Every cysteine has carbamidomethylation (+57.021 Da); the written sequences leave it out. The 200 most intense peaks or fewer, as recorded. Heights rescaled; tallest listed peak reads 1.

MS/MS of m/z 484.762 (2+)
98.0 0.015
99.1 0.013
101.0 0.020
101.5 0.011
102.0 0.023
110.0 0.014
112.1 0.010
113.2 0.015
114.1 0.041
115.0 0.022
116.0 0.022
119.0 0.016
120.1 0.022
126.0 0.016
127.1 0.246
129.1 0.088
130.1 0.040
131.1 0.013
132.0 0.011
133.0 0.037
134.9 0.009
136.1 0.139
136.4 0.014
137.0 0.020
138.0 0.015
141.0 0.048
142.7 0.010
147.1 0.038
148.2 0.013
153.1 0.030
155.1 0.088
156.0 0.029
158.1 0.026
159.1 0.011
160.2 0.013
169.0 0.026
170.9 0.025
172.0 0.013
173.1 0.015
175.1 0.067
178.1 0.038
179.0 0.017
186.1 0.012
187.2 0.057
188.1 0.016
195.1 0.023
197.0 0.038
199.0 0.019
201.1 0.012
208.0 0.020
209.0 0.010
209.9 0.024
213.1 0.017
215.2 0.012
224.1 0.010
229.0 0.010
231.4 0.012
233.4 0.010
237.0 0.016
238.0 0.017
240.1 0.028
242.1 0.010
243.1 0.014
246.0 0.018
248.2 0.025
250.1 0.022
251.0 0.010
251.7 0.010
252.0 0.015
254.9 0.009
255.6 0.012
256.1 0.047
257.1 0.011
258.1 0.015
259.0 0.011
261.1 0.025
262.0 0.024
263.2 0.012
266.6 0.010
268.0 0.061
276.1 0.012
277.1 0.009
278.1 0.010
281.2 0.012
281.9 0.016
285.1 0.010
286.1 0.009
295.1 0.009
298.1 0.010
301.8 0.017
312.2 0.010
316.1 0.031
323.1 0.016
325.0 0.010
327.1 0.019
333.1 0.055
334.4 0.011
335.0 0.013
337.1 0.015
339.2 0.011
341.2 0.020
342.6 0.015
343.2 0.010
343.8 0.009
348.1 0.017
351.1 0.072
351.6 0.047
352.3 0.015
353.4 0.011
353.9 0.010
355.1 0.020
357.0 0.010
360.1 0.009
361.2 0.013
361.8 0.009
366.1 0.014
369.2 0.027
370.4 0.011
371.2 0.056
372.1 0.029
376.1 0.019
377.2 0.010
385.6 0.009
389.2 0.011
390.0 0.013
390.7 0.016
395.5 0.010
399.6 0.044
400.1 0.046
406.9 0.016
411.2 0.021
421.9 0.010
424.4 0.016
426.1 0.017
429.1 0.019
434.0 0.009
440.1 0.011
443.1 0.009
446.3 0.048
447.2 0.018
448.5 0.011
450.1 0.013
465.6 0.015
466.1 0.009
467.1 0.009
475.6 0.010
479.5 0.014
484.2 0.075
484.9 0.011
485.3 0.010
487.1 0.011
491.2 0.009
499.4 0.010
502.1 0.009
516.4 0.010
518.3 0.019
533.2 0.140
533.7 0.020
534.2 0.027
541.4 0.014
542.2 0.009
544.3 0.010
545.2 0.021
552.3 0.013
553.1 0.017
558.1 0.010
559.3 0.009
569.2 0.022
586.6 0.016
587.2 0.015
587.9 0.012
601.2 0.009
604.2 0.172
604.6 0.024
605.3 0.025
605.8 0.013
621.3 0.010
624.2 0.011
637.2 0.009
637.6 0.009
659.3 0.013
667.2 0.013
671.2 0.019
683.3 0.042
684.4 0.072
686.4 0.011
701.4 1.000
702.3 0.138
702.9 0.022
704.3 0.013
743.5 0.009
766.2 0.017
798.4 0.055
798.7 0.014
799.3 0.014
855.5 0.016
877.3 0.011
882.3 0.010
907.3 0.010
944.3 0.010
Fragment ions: 175.1 y1 +R | 333.1 y3 +SA | 446.3 y4 +L | 533.2 y5 +S | 604.2 y6 +A | 701.4 y7 +P | 798.4 y8 +P | 114.1 b1 +[+42.0106]-A | 170.9 b2 +G | 158.1 y1-NH3 | 316.1 y3-NH3 | 683.3 y7-H2O | 684.4 y7-NH3 | 153.1 b2-H2O | 250.1 b3-H2O | 240.1 a3 | 447.2 y4 isotope | 702.3 y7 isotope
Proposed peptide: [+42.0106]-AGPPASLSAR (near certain)
Modifications: acetylation on the N-terminus
Formula: C41H69N13O14
Bond coverage: 8 of 9
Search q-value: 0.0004
Order taken from the database: S8-A9

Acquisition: Cleavage enzyme: trypsin. Fragment ions were generated by HCD. MS2 resolution: low (0.5 m/z tolerance).